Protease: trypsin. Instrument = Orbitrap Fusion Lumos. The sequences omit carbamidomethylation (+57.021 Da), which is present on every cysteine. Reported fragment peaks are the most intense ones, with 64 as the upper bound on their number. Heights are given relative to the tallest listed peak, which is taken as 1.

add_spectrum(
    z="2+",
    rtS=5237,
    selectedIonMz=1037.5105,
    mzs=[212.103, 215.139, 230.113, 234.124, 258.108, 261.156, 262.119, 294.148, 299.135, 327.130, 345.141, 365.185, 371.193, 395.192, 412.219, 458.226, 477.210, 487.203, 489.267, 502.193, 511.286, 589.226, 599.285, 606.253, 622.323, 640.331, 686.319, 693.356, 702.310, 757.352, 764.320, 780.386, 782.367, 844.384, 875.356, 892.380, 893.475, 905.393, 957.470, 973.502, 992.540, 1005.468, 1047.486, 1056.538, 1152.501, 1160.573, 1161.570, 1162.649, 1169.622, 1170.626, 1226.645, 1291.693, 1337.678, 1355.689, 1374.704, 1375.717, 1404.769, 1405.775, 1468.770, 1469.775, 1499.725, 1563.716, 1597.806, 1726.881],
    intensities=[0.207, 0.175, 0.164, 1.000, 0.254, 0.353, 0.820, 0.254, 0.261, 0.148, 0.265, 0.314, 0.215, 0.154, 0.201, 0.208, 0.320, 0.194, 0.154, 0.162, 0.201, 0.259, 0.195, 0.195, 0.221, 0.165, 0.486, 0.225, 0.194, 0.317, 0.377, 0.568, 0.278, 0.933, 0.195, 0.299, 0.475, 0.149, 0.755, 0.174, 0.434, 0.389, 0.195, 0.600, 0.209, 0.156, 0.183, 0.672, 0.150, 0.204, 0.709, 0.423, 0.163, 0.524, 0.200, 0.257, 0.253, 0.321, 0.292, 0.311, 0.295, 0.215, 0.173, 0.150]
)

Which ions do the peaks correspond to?
294.148 (y2 +M(ox)K) | 365.185 (y3 +A) | 599.285 (y5 +SF) | 686.319 (y6 +S) | 757.352 (y7 +A) | 844.384 (y8 +S) | 957.470 (y9 +I) | 1056.538 (y10 +V) | 1169.622 (y11 +L) | 1226.645 (y12 +G) | 1355.689 (y13 +E) | 1468.770 (y14 +L) | 1597.806 (y15 +E) | 262.119 (b2 +NF) | 477.210 (b5 +SGA) | 606.253 (b6 +E) | 905.393 (b9 +LEG) | 622.323 (y6-64) | 693.356 (y7-64) | 780.386 (y8-64) | 893.475 (y9-64) | 992.540 (y10-64) | 1162.649 (y12-64) | 1291.693 (y13-64) | 1337.678 (y13-18) | 1404.769 (y14-64) | 589.226 (b6-17) | 702.310 (b7-17) | 234.124 (a2) | 258.108 (int(GAE)) | 345.141 (int(SGAE)) | 371.193 (int(GAEL)) | 1170.626 (y11 isotope) | 1405.775 (y14-64 isotope) | 1469.775 (y14 isotope)

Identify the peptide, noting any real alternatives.
NFSGAELEGLVISASSFAM(ox)K
Chance of being right: 0.99
Likely also present: QTLSVQELTSSLFDPNSLM(ox)IQCDDINK (3+), giving 230.113 (b2) | 261.156 (y2) | 489.267 (y4) | 764.320 (y6) | 892.380 (y7) | 1005.468 (y8) | 1152.501 (y9) | 1563.716 (y13)